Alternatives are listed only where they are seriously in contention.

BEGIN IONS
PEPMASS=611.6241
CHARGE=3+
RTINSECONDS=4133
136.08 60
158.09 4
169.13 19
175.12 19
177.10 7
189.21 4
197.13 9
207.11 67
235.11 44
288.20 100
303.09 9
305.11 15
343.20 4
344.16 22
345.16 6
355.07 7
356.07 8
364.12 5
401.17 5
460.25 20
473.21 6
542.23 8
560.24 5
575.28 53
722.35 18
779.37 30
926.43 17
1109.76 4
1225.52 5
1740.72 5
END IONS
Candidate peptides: {"AYLPVM(ox)ESFGFN(deam)GDLR": "99%"}
Formula: C83H121N19O26S | Mass error: +2.9 ppm | Matched intensity: 86% | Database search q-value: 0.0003 | Order taken from the database: A1-Y2, L3-S8, G13-D14
Peak annotations: 136.08 -> Y immonium; 158.09 -> y1-NH3+; 169.13 -> int PV-CO; 175.12 -> y1+; 197.13 -> int PV; 207.11 -> a2+; 235.11 -> b2+; 288.20 -> y2+; 344.16 -> int PVM(ox); 364.12 -> int M(ox)ES; 401.17 -> int N(deam)GDL; 460.25 -> y4+; 473.21 -> int PVM(ox)E; 560.24 -> int PVM(ox)ES; 575.28 -> y5+; 722.35 -> y6+; 779.37 -> y7+; 926.43 -> y8+

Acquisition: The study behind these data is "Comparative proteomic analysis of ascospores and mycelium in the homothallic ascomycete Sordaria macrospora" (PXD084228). Source organism: Sordaria macrospora. Sample conditions: genotype: wild type; medium: SWG medium. Protease for the digest: trypsin. Mass spectrometer Q Exactive HF, fragmentation HCD.